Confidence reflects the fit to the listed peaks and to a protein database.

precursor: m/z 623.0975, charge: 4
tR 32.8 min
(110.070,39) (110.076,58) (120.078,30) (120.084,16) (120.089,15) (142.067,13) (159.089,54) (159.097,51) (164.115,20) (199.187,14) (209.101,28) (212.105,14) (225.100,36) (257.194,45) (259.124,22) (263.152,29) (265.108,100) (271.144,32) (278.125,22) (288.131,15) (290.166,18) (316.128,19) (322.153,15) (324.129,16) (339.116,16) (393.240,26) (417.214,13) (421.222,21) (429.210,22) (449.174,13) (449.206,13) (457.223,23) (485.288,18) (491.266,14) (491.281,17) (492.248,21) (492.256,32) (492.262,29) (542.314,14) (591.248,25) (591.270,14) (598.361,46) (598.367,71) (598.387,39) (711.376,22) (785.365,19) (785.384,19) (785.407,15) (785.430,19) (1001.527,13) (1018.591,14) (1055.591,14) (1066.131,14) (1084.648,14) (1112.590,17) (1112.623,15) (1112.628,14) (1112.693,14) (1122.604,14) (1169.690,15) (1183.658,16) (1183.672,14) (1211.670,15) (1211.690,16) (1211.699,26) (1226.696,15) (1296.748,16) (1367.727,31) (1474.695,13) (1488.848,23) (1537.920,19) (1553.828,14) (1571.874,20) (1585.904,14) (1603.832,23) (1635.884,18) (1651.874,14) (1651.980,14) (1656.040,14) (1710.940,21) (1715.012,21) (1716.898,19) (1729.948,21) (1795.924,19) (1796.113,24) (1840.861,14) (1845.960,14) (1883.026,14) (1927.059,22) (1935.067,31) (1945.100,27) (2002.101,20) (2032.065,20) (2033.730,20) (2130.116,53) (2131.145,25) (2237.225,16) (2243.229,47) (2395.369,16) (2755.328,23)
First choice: VPSHAVVARTVGGKEDVIWELLN
ID confidence: 90%
Other candidates: none
Modified residues: none
Share of listed intensity explained: 14%
Cleavages seen: 8 of 22
Protein match: Serotransferrin (TF, Q29443)
Protein's organism: Bos taurus
Measured neutral mass: 2488.361 Da
What each peak is:
110.070	imm H
159.089	imm W
421.222	b4
492.256	b5
1001.527	y8
1018.591	b10
1112.590	y9-H2O
1122.604	b21++
1488.848	b15
1585.904	b16-H2O
1603.832	b16
1710.940	y15-H2O
2002.101	b19
2131.145	b20

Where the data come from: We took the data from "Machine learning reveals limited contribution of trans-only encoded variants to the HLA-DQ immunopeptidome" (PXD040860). Source species: Homo sapiens. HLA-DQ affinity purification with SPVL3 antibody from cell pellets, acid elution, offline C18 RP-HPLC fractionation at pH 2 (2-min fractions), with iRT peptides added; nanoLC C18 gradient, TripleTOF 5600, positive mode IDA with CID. Conditions of this sample: run type: fraction series; strain: IHW09043; material: HLA-homozygous B lymphoblastoid cells; medium: RPMI with 15% fetal bovine serum and sodium pyruvate; extract: HLA-DQ-bound peptides (SPVL3 antibody affinity eluate); fraction: RP-HPLC fraction 25. The peptides were measured without protease digestion. The measurements were made on TripleTOF 5600.